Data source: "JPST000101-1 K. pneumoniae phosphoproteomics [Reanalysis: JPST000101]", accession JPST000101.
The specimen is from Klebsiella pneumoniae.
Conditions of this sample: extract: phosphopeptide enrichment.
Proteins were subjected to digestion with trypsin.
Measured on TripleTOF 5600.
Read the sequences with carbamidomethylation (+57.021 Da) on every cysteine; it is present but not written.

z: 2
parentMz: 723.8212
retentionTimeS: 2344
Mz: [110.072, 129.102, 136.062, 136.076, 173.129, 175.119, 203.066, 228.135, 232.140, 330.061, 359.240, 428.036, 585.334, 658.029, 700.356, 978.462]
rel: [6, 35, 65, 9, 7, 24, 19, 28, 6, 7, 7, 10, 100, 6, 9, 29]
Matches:
1) SDDDNSIDPELAR - 90%
Mods: none
Theoretical neutral mass: 1445.6270 Da
Precursor mass error: +0.6 ppm
Intensity explained: 43%
Bonds covered: 5 of 12
Observed mass: 1445.628 Da
Termini: one end was not made by the enzyme
Stretches of unproven order: S1-D2, D3-I7, P9-E10, L11-A12
Assignments: 175.119 = y1 | 359.240 = y3 | 585.334 = y5 | 700.356 = y6 | 203.066 = b2